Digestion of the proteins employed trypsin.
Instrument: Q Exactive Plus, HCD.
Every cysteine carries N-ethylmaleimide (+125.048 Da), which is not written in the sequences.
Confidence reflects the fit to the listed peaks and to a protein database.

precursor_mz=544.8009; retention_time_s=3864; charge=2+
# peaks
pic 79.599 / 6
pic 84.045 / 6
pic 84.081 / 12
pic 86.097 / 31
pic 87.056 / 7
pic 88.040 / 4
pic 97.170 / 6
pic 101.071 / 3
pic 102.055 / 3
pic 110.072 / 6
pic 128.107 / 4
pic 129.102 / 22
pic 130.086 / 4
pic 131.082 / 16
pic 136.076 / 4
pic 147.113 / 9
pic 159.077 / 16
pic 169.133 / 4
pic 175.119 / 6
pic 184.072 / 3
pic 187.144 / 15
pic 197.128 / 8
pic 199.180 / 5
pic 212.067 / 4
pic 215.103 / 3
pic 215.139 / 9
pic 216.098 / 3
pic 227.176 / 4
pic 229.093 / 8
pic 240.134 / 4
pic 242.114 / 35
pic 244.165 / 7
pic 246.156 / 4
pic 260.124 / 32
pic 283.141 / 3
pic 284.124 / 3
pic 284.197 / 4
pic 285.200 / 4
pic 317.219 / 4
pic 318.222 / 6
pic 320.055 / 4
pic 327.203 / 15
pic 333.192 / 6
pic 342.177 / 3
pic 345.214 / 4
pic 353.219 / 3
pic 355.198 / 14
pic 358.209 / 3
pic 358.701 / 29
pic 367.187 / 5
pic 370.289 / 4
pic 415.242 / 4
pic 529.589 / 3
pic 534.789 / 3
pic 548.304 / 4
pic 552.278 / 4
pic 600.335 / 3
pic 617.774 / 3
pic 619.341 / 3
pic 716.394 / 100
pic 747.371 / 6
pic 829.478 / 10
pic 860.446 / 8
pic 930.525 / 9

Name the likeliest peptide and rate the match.
SATLPANSSLK (99%)

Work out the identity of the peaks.
- y1, 147.11
- y5, 548.30
- y6, 619.34
- y7, 716.39
- y7 2+, 358.70
- y8, 829.48
- y8 2+, 415.24
- y9, 930.53
- b2, 159.08
- b3, 260.12
- y1-H2O, 129.10
- y1-NH3, 130.09
- b3-H2O, 242.11
- b4-H2O, 355.20
- a2, 131.08
- internal-TL-CO, 187.14
- internal-TL-H2O, 197.13
- internal-TL, 215.14
- internal-PAN, 283.14
- imm. K-NH3, 84.08
- imm. L/I, 86.10
- imm. N, 87.06

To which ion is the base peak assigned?
m/z 716.394 is due to y7, that is, the last 7 residues (PANSSLK), charge 1+.

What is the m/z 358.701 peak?
mz=358.701; ion=y7 2+; description=the last 7 residues (PANSSLK), charge 2+

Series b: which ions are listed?
b2 and b3.

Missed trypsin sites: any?
None.